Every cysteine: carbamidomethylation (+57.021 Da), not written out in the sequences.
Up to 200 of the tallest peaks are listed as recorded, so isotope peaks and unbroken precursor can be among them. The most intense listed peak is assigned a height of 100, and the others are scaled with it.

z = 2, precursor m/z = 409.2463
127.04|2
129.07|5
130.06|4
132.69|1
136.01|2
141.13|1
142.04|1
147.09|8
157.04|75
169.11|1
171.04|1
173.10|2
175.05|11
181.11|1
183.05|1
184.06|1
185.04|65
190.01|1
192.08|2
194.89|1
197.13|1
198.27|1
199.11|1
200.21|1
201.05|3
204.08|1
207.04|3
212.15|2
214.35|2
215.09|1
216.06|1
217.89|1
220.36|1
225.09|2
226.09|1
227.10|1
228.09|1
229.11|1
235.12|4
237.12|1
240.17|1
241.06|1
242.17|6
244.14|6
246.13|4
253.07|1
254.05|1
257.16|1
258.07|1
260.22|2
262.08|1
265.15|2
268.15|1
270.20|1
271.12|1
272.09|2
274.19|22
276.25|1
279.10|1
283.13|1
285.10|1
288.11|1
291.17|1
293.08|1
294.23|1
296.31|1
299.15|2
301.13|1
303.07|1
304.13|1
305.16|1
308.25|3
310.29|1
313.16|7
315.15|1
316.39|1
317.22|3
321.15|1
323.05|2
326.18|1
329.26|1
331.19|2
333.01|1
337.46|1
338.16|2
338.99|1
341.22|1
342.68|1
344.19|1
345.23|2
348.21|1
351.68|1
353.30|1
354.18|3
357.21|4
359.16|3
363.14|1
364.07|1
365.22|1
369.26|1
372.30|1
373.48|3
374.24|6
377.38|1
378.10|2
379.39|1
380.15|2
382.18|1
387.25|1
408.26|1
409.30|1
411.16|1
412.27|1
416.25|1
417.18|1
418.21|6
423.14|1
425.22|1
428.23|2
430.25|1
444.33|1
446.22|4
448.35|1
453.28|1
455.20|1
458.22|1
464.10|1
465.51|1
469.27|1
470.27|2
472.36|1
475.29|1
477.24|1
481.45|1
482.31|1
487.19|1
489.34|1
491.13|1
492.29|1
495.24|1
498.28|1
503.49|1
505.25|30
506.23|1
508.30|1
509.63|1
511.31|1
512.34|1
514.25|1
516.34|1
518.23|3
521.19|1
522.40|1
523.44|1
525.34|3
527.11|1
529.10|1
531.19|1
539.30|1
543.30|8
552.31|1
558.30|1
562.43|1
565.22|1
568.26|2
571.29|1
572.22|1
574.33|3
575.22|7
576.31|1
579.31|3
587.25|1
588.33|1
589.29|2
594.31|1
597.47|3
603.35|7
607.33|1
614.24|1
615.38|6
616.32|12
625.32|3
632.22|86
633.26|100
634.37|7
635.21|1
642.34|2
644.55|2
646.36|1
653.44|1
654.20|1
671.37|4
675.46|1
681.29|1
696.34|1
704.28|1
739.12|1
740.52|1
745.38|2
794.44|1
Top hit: ALQSSALK 99%
Formula: C35H64N10O12 | Theoretical neutral mass: 816.4705 Da | Mass error: +9.2 ppm | Explained intensity: 48% | Bonds covered: 6 of 7 | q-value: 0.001 | Observed mass: 816.478 Da
Interpreted peaks: 633.26 [y6], 157.04 [a2], 185.04 [b2], 505.25 [y5], 616.32 [y6-17], 147.09 [y1], 634.37 [y6 13C], 418.21 [y4], 615.38 [y6-18], 242.17 [y2-18], 129.07 [y1-18], 671.37 [b7], 260.22 [y2], 331.19 [y3], 506.23 [y5 13C]

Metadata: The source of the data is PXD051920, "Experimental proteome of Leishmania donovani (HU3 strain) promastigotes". Organism: Leishmania donovani. Sample details: strain: HU3; material: promastigote cells; time: mid-logarithmic growth phase; medium: RPMI with 10% fetal bovine serum and hemin. Digestion of the proteins employed trypsin. For these measurements the instrument was LTQ Orbitrap Velos. The fragment scans are low resolution (about ±0.5 m/z).